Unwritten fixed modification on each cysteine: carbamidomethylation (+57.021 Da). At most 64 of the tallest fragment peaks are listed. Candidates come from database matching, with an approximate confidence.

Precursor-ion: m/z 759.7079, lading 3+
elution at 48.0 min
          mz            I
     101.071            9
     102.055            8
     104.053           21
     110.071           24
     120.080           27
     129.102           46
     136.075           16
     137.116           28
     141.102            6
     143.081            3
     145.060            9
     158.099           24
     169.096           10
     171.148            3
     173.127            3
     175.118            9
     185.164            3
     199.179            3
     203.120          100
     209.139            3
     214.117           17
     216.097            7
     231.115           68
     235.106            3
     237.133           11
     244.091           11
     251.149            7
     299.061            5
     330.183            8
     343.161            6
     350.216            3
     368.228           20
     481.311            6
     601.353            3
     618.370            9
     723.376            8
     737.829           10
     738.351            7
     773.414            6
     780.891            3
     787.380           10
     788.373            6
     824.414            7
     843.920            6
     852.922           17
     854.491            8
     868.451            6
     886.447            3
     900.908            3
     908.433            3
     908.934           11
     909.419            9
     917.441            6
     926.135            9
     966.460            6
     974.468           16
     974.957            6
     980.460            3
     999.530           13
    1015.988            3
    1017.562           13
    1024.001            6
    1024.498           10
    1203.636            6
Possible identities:
- MVVNEGSDGGQSVYHVHLHVL (near certain, 99%)
Modifications: none | Molecular formula: C99H153N29O31S | Monoisotopic mass: 2276.1008 Da | Precursor error: +0.5 ppm | Bonds covered: 12 of 20 | Protein match: Adenosine 5'-monophosphoramidase HINT1 (HINT1, P49773) | Position in protein: 96-116 | Precursor neutral mass: 2276.102 Da
Annotation: 368.228 [y3], 481.311 [y4], 618.370 [y5], 854.491 [y7], 1017.562 [y8], 723.376 [y13^2], 780.891 [y14^2], 824.414 [y15^2], 852.922 [y16^2], 917.441 [y17^2], 974.468 [y18^2], 1024.001 [y19^2], 231.115 [b2], 330.183 [b3], 350.216 [y3-H2O], 843.920 [y16-H2O^2], 908.433 [y17-H2O^2], 908.934 [y17-NH3^2], 203.120 [a2], 145.060 [internal GS], 209.139 [internal HV-CO], 214.117 [internal VN], 216.097 [internal QS], 237.133 [internal HV], 244.091 [internal NE], 251.149 [internal HL], 343.161 [internal VNE], 101.071 [imm. Q], 102.055 [imm. E], 104.053 [imm. M], 110.071 [imm. H], 136.075 [imm. Y], 1024.498 [y19^2 13C]

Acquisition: The sample was taken from Homo sapiens. Conditions of this sample: material: cell lysate; method: SILAC, Q Exactive; silac pair: MCF-10A vs MCF-7. Method used for fragmentation: HCD.